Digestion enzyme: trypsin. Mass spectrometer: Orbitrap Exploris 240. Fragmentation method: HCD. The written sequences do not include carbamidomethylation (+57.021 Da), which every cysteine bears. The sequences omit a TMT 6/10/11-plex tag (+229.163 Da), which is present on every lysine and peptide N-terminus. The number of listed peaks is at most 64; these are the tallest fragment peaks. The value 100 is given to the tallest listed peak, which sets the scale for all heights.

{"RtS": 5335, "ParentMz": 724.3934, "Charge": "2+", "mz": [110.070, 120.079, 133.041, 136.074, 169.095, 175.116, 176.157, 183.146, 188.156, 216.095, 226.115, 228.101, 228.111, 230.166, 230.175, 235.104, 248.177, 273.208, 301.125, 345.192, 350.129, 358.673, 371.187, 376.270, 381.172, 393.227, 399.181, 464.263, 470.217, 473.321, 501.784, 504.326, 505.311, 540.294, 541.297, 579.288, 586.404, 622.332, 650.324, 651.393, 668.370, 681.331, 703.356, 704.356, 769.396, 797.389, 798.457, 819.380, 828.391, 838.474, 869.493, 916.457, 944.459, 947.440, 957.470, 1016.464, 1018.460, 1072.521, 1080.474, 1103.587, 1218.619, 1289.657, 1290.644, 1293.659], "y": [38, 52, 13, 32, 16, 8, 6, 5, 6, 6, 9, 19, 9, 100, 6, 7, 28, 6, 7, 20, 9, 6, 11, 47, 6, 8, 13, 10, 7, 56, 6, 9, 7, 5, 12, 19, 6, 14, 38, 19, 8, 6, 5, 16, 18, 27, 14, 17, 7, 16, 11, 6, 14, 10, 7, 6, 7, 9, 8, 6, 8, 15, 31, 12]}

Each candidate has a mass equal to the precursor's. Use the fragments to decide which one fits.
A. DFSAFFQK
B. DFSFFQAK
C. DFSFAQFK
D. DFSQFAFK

Choice A, DFSAFFQK. Tally of matched b and y ions: 12 for A, 6 for B, 8 for C and 6 for D.

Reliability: near certain, 99%
Assignments: 376.27: y1; 504.33: y2; 651.39: y3; 798.46: y4; 869.49: y5; 1103.59: y7; 345.19: b1; 579.29: b3; 650.32: b4; 797.39: b5; 944.46: b6; 1072.52: b7; 464.26: a2; 622.33: a4; 769.40: a5; 916.46: a6; 120.08: immonium F; 230.17: tag ion